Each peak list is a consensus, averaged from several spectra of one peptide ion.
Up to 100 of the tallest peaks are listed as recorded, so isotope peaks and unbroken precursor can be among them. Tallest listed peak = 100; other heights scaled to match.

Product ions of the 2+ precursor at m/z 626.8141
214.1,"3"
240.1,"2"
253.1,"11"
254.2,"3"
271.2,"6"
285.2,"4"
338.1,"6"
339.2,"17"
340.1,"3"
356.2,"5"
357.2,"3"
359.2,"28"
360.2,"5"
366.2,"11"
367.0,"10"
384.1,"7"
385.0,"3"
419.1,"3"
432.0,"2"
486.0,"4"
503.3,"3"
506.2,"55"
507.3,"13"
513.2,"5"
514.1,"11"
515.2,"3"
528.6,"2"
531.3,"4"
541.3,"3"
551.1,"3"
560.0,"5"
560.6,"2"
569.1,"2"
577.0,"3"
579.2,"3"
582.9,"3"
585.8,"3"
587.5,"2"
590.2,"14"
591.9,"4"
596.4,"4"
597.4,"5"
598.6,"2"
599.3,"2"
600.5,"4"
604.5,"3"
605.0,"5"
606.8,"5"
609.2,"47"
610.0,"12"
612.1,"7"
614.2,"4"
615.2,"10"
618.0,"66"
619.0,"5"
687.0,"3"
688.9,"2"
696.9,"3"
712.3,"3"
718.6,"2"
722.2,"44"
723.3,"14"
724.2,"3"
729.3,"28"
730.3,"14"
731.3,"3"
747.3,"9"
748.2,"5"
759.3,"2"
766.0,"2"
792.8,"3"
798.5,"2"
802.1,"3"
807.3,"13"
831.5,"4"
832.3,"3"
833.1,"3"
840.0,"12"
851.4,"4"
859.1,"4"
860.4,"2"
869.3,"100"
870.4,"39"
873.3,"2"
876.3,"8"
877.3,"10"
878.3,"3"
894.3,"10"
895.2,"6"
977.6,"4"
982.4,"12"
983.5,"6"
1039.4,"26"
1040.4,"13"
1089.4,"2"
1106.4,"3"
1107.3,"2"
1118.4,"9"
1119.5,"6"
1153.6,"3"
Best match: VNGLFTDFPDK
Assignment confidence: 99%
Modified residues: none
Elemental formula: C58H85N13O18
Bond coverage: 7 of 10
From protein: Glycerophosphodiester phosphodiesterase, periplasmic (glpQ, P09394)
Residues: 340-350
Annotation:
* 214.1 = b2
* 253.1 = b3-18
* 356.2 = a4
* 359.2 = y3
* 360.2 = y3 13C
* 366.2 = b4-18
* 384.1 = b4
* 506.2 = y4
* 507.3 = y4 13C
* 513.2 = b5-18
* 514.1 = b5-17
* 515.2 = b5-17 13C
* 531.3 = b5
* 614.2 = b6-18
* 615.2 = b6-17
* 618.0 = prec-18^2+
* 722.2 = y6
* 723.3 = y6 13C
* 729.3 = b7-18
* 730.3 = b7-18 13C
* 747.3 = b7
* 748.2 = b7 13C
* 851.4 = y7-18
* 869.3 = y7
* 870.4 = y7 13C
* 876.3 = b8-18
* 877.3 = b8-17
* 878.3 = b8-17 13C
* 894.3 = b8
* 895.2 = b8 13C
* 982.4 = y8
* 983.5 = y8 13C
* 1039.4 = y9
* 1040.4 = y9 13C
* 1089.4 = b10-17
* 1106.4 = b10
* 1107.3 = b10 13C

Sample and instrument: organism=Escherichia coli. Acquired with CID fragmentation. Fragments were measured at unit resolution, so match them within 0.5 m/z.